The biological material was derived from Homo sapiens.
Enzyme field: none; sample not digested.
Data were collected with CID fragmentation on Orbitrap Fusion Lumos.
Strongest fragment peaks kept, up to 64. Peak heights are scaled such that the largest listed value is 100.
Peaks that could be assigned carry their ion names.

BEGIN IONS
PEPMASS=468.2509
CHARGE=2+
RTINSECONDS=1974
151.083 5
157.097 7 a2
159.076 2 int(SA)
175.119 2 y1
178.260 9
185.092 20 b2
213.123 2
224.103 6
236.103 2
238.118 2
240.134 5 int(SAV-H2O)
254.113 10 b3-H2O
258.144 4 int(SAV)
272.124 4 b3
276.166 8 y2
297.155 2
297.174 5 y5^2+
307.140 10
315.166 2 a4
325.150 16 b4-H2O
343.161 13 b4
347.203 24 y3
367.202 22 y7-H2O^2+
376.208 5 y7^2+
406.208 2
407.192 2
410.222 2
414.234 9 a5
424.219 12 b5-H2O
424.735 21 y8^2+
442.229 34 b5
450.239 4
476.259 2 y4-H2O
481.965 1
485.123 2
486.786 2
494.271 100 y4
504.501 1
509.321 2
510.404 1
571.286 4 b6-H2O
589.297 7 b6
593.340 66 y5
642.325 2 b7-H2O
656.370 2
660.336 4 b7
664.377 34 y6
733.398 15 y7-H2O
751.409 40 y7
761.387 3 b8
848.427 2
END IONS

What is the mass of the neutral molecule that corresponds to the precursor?
934.487 Da = 2 × (m/z − 1.00728).

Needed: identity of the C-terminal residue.
The residue is arginine (R).

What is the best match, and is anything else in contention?
SPSAVFATR 99%

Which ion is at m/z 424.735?
Assignment for m/z 424.735: y8^2+, i.e. the last 8 residues (PSAVFATR), charge 2+.

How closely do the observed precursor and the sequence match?
The mass error is 0.0 ppm, as the calculated m/z is 468.2509.